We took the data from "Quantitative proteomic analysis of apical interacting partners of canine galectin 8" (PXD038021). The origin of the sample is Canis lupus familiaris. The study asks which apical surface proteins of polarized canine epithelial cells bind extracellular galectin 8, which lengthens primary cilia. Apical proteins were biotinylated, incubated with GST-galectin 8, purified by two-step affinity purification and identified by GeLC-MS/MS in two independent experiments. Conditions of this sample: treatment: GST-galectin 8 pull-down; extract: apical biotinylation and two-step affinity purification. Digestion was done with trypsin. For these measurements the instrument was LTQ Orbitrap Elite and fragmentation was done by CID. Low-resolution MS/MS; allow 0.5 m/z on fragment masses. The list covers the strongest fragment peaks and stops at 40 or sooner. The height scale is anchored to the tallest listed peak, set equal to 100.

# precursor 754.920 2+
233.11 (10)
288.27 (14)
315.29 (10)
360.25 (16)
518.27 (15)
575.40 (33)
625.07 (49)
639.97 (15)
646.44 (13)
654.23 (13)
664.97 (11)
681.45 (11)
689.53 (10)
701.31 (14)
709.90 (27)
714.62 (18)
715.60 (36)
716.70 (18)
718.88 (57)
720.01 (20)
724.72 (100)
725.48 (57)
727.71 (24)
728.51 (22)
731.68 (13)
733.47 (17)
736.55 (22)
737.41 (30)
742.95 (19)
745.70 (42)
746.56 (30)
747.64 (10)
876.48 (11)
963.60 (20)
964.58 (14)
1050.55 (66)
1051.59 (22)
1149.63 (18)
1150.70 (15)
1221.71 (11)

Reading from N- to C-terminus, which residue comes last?
Arginine [R].

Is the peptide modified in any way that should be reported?
No.

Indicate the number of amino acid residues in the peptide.
Residue count: 13.

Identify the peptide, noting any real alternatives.
FLVVSSETKTELR 99%

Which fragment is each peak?
288.27 y(2)
518.27 y(4)
646.44 y(5)
876.48 y(7)
963.60 y(8)
1050.55 y(9)
1149.63 y(10)
575.40 y(10)^2
625.07 y(11)^2
681.45 y(12)^2
360.25 b(3)
1221.71 b(11)
233.11 a(2)
745.70 prec-H2O^2
964.58 y(8) M+1
1051.59 y(9) M+1
1150.70 y(10) M+1

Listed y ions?
y2, y4, y5, y7, y8, y9, y10, y11 and y12.

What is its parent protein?
Basigin (BSG, A0A8P0PQH6), residues 158 to 170 (shared; other genes: 2).

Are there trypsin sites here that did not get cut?
Missed cleavages: 1; C-terminal to K9.